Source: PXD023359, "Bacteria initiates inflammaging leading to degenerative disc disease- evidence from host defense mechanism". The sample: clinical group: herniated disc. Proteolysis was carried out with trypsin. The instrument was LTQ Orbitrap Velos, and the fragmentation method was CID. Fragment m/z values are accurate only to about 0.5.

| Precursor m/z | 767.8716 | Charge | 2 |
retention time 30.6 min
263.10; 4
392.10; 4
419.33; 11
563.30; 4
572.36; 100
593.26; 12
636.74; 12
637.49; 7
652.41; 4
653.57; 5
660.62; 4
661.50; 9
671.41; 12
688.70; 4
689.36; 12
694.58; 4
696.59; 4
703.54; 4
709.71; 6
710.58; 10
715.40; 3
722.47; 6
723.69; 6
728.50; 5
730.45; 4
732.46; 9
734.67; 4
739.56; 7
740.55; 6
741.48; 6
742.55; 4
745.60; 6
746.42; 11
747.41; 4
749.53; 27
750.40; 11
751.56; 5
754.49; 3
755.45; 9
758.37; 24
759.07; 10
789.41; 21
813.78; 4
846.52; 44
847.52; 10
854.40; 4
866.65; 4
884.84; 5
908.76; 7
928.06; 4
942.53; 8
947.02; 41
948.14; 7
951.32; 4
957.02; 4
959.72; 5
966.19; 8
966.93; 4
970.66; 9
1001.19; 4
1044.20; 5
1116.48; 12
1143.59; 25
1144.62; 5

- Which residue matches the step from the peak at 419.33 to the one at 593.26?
  Observed 173.93, residue mass 174.05, matched to cysteine (C) with propionamide.

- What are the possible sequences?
  DFEPSLGPVC[Propionamide]PFR
Confidence in the match: 90%

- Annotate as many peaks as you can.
  y3	419.33
y4	593.26
y6	789.41
y7	846.52
y10	1143.59
y10++	572.36
y11++	636.74
y12++	710.58
b2	263.10
b3	392.10
b6	689.36
b7	746.42
b9	942.53
b10	1116.48
b6-H2O	671.41
b7-H2O	728.50
precursor-H2O++	759.07
b7 13C	747.41
y7 13C	847.52
y10 13C	1144.62

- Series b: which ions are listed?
  b2, b3, b6, b7, b9 and b10.